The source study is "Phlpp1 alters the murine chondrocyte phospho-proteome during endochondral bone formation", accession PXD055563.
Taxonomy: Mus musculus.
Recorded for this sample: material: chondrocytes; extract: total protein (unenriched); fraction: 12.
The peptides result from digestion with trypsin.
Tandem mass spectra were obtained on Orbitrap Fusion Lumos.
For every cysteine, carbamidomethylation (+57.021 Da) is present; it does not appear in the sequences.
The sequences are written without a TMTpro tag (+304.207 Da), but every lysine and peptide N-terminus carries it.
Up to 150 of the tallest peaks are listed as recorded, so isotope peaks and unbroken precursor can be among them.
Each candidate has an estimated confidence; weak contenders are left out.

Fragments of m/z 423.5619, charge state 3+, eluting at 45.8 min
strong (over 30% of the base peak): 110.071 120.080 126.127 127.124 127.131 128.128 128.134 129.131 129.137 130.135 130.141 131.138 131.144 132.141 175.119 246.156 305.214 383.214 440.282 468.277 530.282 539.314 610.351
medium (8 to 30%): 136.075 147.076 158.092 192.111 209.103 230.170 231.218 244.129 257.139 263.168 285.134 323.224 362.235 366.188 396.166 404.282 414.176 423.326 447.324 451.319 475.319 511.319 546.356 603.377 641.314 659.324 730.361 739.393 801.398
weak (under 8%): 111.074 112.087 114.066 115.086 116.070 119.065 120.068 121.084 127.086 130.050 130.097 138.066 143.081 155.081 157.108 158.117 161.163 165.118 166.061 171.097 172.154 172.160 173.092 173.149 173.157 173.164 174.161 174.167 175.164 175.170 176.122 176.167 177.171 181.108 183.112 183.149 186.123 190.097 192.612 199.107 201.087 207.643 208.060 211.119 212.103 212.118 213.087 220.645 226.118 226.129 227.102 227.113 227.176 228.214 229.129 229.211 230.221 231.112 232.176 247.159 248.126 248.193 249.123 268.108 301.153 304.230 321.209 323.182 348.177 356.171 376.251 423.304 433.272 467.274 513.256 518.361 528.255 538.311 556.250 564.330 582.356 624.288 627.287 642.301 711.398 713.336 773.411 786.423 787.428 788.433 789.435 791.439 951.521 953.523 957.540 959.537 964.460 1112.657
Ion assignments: y1+ +R 175.119; y2+ +A 246.156; y3+ +H 383.214; y3++ 192.111; y4+ +F 530.282; y5+ +E 659.324; y6+ +A 730.361; y7+ +A 801.398; b1+ +Y 468.277; b2+ +A 539.314; b3+ +A 610.351; b4+ +E 739.393; y1-H2O+ 157.108; y1-NH3+ 158.092; y2-NH3+ 229.129; y3-NH3+ 366.188; y4-NH3+ 513.256; y5-H2O+ 641.314; y5-NH3+ 642.301; y6-NH3+ 713.336; a1+ 440.282; a2+ 511.319; a3+ 582.356; a4+ 711.398; internal-AA-CO 115.086; internal-AA 143.081; internal-AE-CO 173.092; internal-HA-CO 181.108; internal-AE 201.087; internal-HA 209.103; internal-FH-CO 257.139; internal-FH 285.134; internal-FHA 356.171; internal-EFH-H2O 396.166; internal-EFH 414.176; Imm-H 110.071; Imm-R-NH3 112.087; Imm-F 120.080; Imm-Y 136.075; whole tag 305.214; reporter ion 126.127; reporter ion 127.124; reporter ion 127.131; reporter ion 128.128; reporter ion 128.134; reporter ion 129.131; reporter ion 129.137; reporter ion 130.135; reporter ion 130.141; reporter ion 131.138; reporter ion 131.144; reporter ion 132.141; Imm-H 13C 111.074; Imm-F 13C 121.084; y1+ 13C 176.122; y3++ 13C 192.612; y2+ 13C 247.159
Call: YAAEFHAR
Reliability: 99%
Alternatives: none
Formula: C52[13C]7H86N14[15N]2O15
Calculated monoisotopic mass: 1267.6634 Da
Precursor error: +0.4 ppm
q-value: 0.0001
From protein: Target of EGR1 protein 1 (Toe1, Q9D2E2)
Organism: Mus musculus
Neutral mass: 1267.664 Da
Order not fixed by the main ion series: none